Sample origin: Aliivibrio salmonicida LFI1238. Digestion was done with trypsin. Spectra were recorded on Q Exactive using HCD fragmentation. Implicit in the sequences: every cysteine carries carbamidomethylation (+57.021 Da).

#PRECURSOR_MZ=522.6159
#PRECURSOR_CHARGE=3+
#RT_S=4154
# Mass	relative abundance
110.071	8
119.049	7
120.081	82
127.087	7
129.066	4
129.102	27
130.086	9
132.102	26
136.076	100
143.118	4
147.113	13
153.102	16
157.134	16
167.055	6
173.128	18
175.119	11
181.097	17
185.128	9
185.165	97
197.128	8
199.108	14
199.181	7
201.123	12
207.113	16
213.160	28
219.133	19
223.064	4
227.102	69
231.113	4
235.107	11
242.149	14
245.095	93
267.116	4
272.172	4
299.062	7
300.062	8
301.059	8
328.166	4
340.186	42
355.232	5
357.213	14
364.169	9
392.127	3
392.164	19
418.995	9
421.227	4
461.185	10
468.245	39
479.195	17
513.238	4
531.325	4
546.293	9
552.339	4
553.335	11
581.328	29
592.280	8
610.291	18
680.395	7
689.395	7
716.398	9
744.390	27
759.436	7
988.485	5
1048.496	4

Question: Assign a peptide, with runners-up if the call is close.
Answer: IVPELQLYPM[+15.9949]FSI
Estimated confidence: high

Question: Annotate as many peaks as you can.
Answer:
mz,ion
120.08,immonium F
132.10,y1+
136.08,immonium Y
185.17,a2+
201.12,y2-H2O+
213.16,b2+
219.13,y2+
340.19,int. PEL
355.23,int. LQL
392.16,int. PM[+15.9949]F
468.25,int. PELQ
479.20,int. PM[+15.9949]FS
513.24,y4+
546.29,y5-CH4SO+
552.34,b5+
581.33,int. PELQL
592.28,y5-H2O+
610.29,y5+
680.40,b6+
744.39,int. PELQLY

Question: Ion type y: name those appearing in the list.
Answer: y1, y2, y4 and y5.

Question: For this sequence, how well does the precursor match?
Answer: The theoretical m/z is 522.6143, which gives an error of +3.0 ppm.

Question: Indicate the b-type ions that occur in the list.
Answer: b2, b5 and b6.